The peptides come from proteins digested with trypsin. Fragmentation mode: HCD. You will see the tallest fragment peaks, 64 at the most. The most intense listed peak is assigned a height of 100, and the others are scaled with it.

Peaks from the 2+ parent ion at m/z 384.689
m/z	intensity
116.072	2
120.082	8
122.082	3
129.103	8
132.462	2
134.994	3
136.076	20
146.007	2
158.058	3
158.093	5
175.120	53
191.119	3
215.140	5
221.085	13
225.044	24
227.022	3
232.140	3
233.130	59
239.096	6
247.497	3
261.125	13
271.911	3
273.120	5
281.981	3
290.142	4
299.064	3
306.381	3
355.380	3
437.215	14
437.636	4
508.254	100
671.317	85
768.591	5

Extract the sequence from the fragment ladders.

The precursor at m/z 384.689 with charge 2+ has a neutral mass of 767.363 Da.

y series from the C-terminal end, starting value H2O + H+ (19.018):
y1 175.120: +156.102 = R
y3 437.215: +262.095 = a gap that could be D + F, or M + M
y4 508.254: +71.039 = A
y5 671.317: +163.063 = Y
Difference between MH+ and the last y ion: 97.05 = P

Putting the steps together: PYA{262.095}R. This is not a full sequence.

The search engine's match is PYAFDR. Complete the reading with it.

Gap 262.095 -> FD (262.095)
Its calculated mass is 767.360 Da, and the precursor gives 767.363.

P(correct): 0.99
Annotated peaks: 175.120 (y1) | 437.215 (y3) | 508.254 (y4) | 671.317 (y5) | 261.125 (b2) | 158.093 (y1-NH3) | 273.120 (y2-NH3) | 233.130 (a2) | 120.082 (F immonium) | 136.076 (Y immonium)